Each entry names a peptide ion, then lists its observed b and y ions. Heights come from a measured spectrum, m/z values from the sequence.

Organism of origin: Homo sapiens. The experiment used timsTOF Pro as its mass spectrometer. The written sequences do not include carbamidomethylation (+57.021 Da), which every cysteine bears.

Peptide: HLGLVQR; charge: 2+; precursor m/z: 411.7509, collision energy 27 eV
251.150; 100 b2
303.178; 24 y2
402.246; 36 y3
515.330; 27 y4
520.324; 20 b5
572.352; 50 y5
685.436; 99 y6

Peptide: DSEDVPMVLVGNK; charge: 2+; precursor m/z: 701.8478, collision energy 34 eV
318.177; 36 y3
332.109; 54 b3
417.246; 72 y4
447.136; 55 b4
530.330; 46 y5
546.204; 46 b5
629.398; 30 y6
760.439; 38 y7
857.491; 100 y8
873.366; 34 b8
956.560; 42 y9
1071.587; 46 y10

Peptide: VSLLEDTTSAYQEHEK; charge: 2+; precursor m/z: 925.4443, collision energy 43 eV
413.214; 60 y3
542.257; 55 y4
670.315; 48 y5
833.379; 67 y6
904.416; 46 y7
991.448; 100 y8
1092.496; 54 y9
1193.543; 75 y10
1550.697; 20 y13

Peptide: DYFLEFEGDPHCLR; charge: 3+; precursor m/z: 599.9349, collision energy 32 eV
279.098; 67 b2
426.166; 66 b3
427.701; 63 y7 2+
565.756; 74 y9 2+
585.293; 100 y4
630.277; 62 y10 2+
682.345; 74 y5
686.819; 88 y11 2+
760.354; 60 y12 2+
854.394; 6 y7
983.436; 36 y8
1130.505; 59 y9
1259.547; 29 y10

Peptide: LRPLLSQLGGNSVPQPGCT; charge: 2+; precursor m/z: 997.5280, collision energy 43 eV
280.096; 32 y2
337.118; 31 y3
434.170; 100 y4
562.229; 29 y5
593.413; 28 b5
659.282; 84 y6
758.350; 11 y7
808.504; 3 b7
845.382; 32 y8
921.588; 42 b8
978.609; 47 b9
1016.447; 17 y10
1073.468; 16 y11
1149.674; 34 b11
1335.774; 35 b13
1560.886; 26 b15

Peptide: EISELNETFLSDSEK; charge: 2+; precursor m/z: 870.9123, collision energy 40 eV
243.134; 71 b2
330.166; 54 b3
363.187; 64 y3
459.209; 52 b4
478.214; 41 y4
565.246; 69 y5
572.293; 32 b5
678.330; 57 y6
686.336; 11 b6
815.378; 41 b7
825.399; 32 y7
916.426; 55 b8
926.447; 100 y8
1055.489; 50 y9
1169.532; 76 y10
1282.616; 55 y11
1411.659; 34 y12
1498.691; 25 y13
1594.712; 51 b14

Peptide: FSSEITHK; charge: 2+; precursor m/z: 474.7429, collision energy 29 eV
284.172; 74 y2
385.219; 48 y3
498.303; 37 y4
627.346; 51 y5
665.314; 39 b6
714.378; 68 y6
801.410; 100 y7

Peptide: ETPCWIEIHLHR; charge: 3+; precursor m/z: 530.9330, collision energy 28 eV
312.178; 29 y2
402.727; 50 y6 2+
425.262; 49 y3
552.309; 78 y8 2+
562.321; 46 y4
632.324; 74 y9 2+
675.405; 59 y5
680.851; 76 y10 2+
804.448; 100 y6
917.532; 43 y7
1103.611; 14 y8
1263.641; 34 y9

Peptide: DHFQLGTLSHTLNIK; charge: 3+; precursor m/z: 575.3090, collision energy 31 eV
400.162; 100 b3
487.324; 64 y4
528.220; 95 b4
588.372; 61 y5
598.854; 78 y11 2+
725.430; 64 y6
732.865; 77 b13 2+
799.373; 86 b7
812.462; 50 y7
1083.616; 27 y10
1196.700; 42 y11

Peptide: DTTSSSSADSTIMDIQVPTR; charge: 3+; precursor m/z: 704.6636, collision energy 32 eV
480.253; 82 y8 2+
600.346; 100 y5
713.430; 69 y6
828.457; 26 y7

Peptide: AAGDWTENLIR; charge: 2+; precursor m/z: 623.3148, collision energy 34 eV
288.203; 35 y2
315.130; 68 b4
501.209; 39 b5
515.330; 45 y4
602.257; 12 b6
644.373; 57 y5
745.420; 100 y6
931.500; 43 y7
1046.526; 33 y8
1103.548; 46 y9